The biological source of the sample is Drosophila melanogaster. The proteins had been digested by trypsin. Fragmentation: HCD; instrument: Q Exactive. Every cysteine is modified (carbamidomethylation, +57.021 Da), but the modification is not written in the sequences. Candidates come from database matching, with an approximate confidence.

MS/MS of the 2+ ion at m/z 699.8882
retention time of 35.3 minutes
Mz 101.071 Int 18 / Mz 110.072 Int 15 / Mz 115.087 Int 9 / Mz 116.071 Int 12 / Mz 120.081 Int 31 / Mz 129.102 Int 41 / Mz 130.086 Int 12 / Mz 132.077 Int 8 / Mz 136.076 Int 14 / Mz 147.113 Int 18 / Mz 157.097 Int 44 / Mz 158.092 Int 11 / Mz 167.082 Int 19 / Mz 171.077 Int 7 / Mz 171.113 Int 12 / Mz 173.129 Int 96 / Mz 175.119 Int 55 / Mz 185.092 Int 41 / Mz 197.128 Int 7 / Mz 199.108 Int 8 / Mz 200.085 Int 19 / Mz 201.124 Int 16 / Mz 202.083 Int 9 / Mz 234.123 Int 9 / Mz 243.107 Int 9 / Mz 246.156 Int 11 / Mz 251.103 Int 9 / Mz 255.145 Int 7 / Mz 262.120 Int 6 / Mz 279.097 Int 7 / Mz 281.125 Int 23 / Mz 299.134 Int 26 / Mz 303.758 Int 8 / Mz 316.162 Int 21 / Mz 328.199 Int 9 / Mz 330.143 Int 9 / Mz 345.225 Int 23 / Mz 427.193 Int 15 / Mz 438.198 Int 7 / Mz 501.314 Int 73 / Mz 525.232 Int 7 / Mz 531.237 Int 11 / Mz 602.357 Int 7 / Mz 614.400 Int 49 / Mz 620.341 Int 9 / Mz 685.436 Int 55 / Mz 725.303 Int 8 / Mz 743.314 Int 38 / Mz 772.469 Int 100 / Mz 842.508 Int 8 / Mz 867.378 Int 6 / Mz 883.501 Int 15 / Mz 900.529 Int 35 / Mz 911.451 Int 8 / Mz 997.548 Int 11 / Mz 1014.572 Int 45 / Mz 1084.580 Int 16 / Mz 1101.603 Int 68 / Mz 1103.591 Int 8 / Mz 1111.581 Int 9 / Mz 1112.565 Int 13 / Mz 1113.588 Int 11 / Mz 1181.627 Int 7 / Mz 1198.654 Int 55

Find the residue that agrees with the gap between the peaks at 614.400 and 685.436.
The gap equals 71.036 and corresponds to alanine (A), which has a residue mass of 71.037.

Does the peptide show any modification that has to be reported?
No, none to report.

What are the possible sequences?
{"TVPSNQSAIGVVAR": 0.99}

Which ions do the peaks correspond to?
101.071 (Imm-Q); 129.102 (int GV-CO); 157.097 (int GV); 158.092 (y1-NH3); 167.082 (int PS-H2O); 171.113 (int IG); 173.129 (a2); 175.119 (y1); 185.092 (int PS); 197.128 (int VP); 201.124 (b2); 202.083 (int SN); 243.107 (int NQ); 246.156 (y2); 281.125 (int PSN-H2O); 299.134 (int PSN); 328.199 (y3-NH3); 330.143 (int SNQ); 345.225 (y3); 427.193 (int PSNQ); 501.314 (y5); 614.400 (y6); 685.436 (y7); 772.469 (y8); 883.501 (y9-NH3); 900.529 (y9); 997.548 (y10-NH3); 1014.572 (y10); 1084.580 (y11-NH3); 1101.603 (y11); 1181.627 (y12-NH3); 1198.654 (y12)

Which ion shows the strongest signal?
Ion: y8. m/z: 772.469. Corresponds to the last 8 residues (SAIGVVAR), charge 1+.